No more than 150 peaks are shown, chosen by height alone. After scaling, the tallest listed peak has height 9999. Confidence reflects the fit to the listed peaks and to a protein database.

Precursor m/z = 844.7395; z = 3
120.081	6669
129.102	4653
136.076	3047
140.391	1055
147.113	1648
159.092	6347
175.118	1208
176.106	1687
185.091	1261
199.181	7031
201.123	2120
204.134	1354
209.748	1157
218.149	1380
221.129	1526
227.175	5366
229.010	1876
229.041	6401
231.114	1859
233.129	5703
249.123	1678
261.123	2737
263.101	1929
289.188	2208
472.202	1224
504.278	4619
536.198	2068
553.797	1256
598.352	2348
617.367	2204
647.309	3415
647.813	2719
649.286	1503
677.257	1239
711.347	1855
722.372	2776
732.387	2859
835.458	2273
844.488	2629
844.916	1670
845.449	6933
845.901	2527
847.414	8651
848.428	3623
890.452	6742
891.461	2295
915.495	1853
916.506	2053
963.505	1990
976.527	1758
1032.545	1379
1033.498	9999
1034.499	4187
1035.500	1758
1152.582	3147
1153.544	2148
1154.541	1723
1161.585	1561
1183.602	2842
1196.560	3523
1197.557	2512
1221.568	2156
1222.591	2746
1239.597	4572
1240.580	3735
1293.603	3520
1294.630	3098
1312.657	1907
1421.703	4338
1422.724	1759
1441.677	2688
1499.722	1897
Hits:
1) KILAGDYEFDSPYWDDISQAAK - 0.99
Modifications: none
Monoisotopic mass: 2531.1856 Da
Explained intensity: 58%
Bonds covered: 12 of 21
Protein: CaM kinase-like vesicle-associated protein (CAMKV, Q8NCB2)
Position in protein: 239-260
Organism: Homo sapiens
Identified fragments: 120.081 Imm-F, 129.102 y1-H2O, 136.076 Imm-Y, 147.113 y1, 159.092 Imm-W, 185.091 int SP, 199.181 int IL-CO, 201.123 y2-NH3, 218.149 y2, 227.175 int IL, 233.129 int PY-CO, 261.123 int PY, 263.101 int FD, 289.188 y3, 504.278 y5, 598.352 b6, 617.367 y6, 647.309 y11 2+, 647.813 y11 2+ isotope, 677.257 int PYWDD, 732.387 y7, 847.414 y8, 890.452 b8, 891.461 b8 isotope, 1033.498 y9, 1034.499 y9 isotope, 1035.500 y9 2nd isotope, 1196.560 y10, 1197.557 y10 isotope, 1221.568 b11-H2O, 1239.597 b11, 1293.603 y11, 1499.722 b13

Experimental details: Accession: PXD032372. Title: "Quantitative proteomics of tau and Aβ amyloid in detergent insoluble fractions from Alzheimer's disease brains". This one is from Homo sapiens. Experimental condition: material: frontal cortex; clinical group: Alzheimer's disease. The proteins underwent trypsin digestion. The peptide ions were fragmented by HCD; the mass spectrometer was Orbitrap Eclipse.